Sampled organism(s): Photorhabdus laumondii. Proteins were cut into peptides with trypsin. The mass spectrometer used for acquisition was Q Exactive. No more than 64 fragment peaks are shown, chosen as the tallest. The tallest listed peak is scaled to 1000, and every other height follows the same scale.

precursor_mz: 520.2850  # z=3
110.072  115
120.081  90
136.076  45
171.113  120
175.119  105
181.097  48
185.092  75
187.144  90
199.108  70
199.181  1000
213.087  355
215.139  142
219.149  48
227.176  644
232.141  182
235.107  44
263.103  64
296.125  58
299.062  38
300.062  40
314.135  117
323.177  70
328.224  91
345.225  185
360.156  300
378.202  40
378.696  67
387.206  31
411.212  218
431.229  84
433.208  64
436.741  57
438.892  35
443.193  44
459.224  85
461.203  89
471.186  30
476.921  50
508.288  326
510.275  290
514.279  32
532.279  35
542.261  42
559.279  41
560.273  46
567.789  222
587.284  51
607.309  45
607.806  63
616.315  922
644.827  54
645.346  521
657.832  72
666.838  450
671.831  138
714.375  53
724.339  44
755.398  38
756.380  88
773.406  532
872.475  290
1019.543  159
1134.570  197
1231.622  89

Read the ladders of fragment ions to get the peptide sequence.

The neutral mass of the precursor (m/z 520.2850, 3+) is 1557.833 Da.

y ladder (C-terminus first), start = water + proton (19.018):
y1 175.119: +156.101 = R
y2 232.141: +57.022 = G
y3 345.225: +113.084 = L/I
y4 508.288: +163.063 = Y
y5 645.346: +137.058 = H
y6 773.406: +128.060 = Q
y7 872.475: +99.069 = V
y8 1019.543: +147.068 = F
y9 1134.570: +115.027 = D
y10 1231.622: +97.052 = P
The gap from the last y ion to the whole peptide (MH+) is 327.22, which corresponds to unidentified residues

Reading from the N-terminal end, the b series starts at a proton (1.007):
b2 227.176: +226.169 = perhaps L/I + L/I
b3 328.224: +101.048 = T

The steps fix {226.169}TPDFVQHYLGR, where a mass stands for residues that they leave open. L is written for L/I.

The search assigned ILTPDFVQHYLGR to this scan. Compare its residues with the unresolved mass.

226.169: IL, 226.168 by calculation
Calculated mass 1557.830 Da; observed 1557.833 Da.

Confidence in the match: confident
Assignments:
110.072: imm H
120.081: imm F
136.076: imm Y
171.113: internal LG
175.119: y1
181.097: internal TP-18
185.092: internal PD-28
187.144: internal LT-28
199.108: internal TP
199.181: a2
213.087: internal PD
215.139: internal LT
227.176: b2
232.141: y2
235.107: internal DF-28
263.103: internal DF
296.125: internal TPD-18
314.135: internal TPD
323.177: y5^2+
328.224: b3
345.225: y3
360.156: internal PDF
378.696: y6-17^2+
387.206: y6^2+
411.212: y10^3+
436.741: y7^2+
459.224: internal PDFV
461.203: internal TPDF
508.288: y4
510.275: y8^2+
514.279: p-18^3+
559.279: y9-17^2+
567.789: y9^2+
587.284: internal PDFVQ
607.309: y10-18^2+
607.806: y10-18^2+ isotope
616.315: y10^2+
645.346: y5
657.832: y11-18^2+
666.838: y11^2+
714.375: y12-18^2+
724.339: internal PDFVQH
756.380: y6-17
773.406: y6
872.475: y7
1019.543: y8
1134.570: y9
1231.622: y10